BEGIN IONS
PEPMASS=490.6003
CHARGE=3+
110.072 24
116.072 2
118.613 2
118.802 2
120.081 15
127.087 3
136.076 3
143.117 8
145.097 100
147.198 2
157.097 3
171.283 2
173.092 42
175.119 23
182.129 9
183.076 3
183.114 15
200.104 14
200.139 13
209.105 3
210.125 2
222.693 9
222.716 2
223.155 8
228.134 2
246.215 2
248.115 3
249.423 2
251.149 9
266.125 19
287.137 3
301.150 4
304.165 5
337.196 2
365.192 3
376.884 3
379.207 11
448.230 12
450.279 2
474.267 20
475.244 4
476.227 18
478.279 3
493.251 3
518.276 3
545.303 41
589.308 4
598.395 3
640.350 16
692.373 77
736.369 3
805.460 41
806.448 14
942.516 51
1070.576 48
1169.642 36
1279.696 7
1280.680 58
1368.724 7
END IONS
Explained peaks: [(175.119, "y1"), (304.165, "y2"), (474.267, "y4"), (545.303, "y5"), (692.373, "y6"), (805.460, "y7"), (942.516, "y8"), (1070.576, "y10"), (1169.642, "y11"), (1368.724, "y13"), (173.092, "b2"), (301.150, "b3"), (287.137, "y2-NH3"), (1279.696, "y12-H2O"), (1280.680, "y12-NH3"), (640.350, "y12-H2O 2+"), (518.276, "b11-H2O 2+"), (145.097, "a2"), (157.097, "int. VG"), (200.104, "int. AQ"), (200.139, "int. QV-CO"), (209.105, "int. AH"), (223.155, "int. HL-CO"), (228.134, "int. QV"), (251.149, "int. HL"), (266.125, "int. GAH"), (365.192, "int. VGAH"), (379.207, "int. GAHL"), (110.072, "Imm-H"), (120.081, "Imm-F")]
Top candidate: TAQVGAHLFAGLER
Probability correct: 99%
PTMs: none
Calculated monoisotopic mass: 1468.7787 Da
Error: +0.3 ppm
Bond coverage: 11 of 13
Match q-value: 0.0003
Neutral mass: 1468.779 Da

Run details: The biological source of the sample is Verticillium dahliae JR2. Sample details: strain: JR2; material: mycelium; medium: simulated xylem medium; time: 2 days; extract: GFP pull-down eluate. The enzyme used for digestion was trypsin. Analysis was carried out on Q Exactive HF. The peak lists were processed by MaxQuant, which moves fragments of known charge to their 1+ m/z.